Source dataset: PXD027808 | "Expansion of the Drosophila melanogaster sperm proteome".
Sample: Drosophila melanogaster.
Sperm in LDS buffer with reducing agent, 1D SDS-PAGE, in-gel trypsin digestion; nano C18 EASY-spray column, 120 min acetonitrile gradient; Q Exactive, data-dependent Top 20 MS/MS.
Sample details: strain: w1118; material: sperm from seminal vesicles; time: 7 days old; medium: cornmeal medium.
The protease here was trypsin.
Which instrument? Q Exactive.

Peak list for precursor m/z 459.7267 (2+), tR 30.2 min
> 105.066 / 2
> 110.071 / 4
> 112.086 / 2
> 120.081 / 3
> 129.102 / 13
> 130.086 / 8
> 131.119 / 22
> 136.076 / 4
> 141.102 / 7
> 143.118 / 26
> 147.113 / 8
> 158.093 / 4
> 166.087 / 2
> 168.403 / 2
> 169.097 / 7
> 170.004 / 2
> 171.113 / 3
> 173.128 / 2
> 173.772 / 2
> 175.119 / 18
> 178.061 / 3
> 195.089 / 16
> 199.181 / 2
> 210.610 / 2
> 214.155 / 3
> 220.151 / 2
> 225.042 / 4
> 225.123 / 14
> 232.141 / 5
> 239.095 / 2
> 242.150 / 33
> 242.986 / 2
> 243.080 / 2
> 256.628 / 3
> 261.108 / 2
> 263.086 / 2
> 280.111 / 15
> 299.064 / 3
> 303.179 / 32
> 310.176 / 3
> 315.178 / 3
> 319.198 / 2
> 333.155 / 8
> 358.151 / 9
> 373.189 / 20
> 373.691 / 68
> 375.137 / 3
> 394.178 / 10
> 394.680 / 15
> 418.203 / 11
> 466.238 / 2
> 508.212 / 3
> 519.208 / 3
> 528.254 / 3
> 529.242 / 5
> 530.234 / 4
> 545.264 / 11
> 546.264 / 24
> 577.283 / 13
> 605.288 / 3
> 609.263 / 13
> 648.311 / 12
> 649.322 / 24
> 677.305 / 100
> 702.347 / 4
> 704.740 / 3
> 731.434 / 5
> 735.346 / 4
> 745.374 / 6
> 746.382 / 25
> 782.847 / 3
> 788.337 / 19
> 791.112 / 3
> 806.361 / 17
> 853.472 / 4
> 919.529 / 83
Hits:
* IQMQDAGR - 99%
Molecular formula: C36H63N13O13S
Calculated monoisotopic mass: 917.4389 Da
Bonds covered: 6 of 7
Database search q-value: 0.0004
Measured neutral mass: 917.439 Da
Order not fixed by the main ion series: I1-Q2
Peak assignments: 175.119 = y(1), 232.141 = y(2), 303.179 = y(3), 418.203 = y(4), 546.264 = y(5), 677.305 = y(6), 242.150 = b(2), 373.189 = b(3), 158.093 = y(1)-NH3, 528.254 = y(5)-H2O, 529.242 = y(5)-NH3, 788.337 = y(7)-NH3, 394.178 = y(7)-H2O++, 225.123 = b(2)-NH3, 214.155 = a(2), 112.086 = Imm-R-NH3